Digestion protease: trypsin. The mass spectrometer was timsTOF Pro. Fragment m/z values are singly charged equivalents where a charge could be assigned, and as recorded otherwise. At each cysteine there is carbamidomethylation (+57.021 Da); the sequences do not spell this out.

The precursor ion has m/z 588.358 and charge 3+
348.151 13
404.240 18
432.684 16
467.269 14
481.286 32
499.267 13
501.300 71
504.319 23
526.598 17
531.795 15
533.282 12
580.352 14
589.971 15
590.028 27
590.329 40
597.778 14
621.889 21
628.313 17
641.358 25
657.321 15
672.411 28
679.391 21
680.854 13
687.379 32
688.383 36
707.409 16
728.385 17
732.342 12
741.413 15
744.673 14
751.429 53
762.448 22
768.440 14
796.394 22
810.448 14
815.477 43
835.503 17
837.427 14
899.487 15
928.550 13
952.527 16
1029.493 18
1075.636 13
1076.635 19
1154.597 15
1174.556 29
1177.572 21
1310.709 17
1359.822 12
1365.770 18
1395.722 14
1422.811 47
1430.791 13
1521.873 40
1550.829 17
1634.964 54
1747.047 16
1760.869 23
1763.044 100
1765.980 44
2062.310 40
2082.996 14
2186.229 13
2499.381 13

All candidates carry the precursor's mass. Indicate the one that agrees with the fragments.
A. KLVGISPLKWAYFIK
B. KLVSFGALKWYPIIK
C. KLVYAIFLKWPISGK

Answer: C, KLVYAIFLKWPISGK.

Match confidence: 99%
Peak identities: y5 501.300 | b4 504.319 | y6 687.379 | y7 815.477 | b7 835.503 | y8 928.550 | y9 1075.636 | b11 1359.822 | y12 1422.811 | y13 1521.873 | y14 1634.964